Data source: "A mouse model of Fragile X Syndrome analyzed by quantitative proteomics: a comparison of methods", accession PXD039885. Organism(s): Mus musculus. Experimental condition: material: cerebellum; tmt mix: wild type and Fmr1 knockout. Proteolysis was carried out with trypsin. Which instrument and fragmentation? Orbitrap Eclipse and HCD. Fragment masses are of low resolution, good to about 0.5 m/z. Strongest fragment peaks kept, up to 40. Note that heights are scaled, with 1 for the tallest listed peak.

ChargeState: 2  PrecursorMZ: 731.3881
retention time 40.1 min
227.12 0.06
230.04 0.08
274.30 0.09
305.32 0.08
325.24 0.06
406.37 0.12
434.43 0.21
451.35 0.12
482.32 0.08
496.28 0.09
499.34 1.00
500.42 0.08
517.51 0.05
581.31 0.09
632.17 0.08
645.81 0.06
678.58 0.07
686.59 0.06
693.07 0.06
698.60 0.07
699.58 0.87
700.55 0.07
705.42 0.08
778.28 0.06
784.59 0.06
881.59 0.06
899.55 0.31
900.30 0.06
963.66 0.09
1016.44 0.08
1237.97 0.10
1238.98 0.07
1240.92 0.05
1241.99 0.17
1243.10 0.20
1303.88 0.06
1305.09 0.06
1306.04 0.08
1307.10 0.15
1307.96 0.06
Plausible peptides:
1. (+304.21)-EM(+15.99)PGLDPNLR (90%)
Modified residues: a TMTpro tag on the N-terminus and oxidation on M2
Elemental formula: C56[13C]7H105N15[15N]2O20S
Calculated monoisotopic mass: 1460.7618 Da
Error: -0.1 ppm
Backbone bonds with an ion: 4 of 9
Protein's organism: Mus musculus
Precursor neutral mass: 1460.762 Da
Peak identities: a1 (406.37) | b1 (434.43) | y4-NH3 (482.32) | y4 (499.34) | y4 isotope (500.42) | b2 (581.31) | b3 (678.58) | y7 (784.59) | y8 (881.59) | b6 (963.66)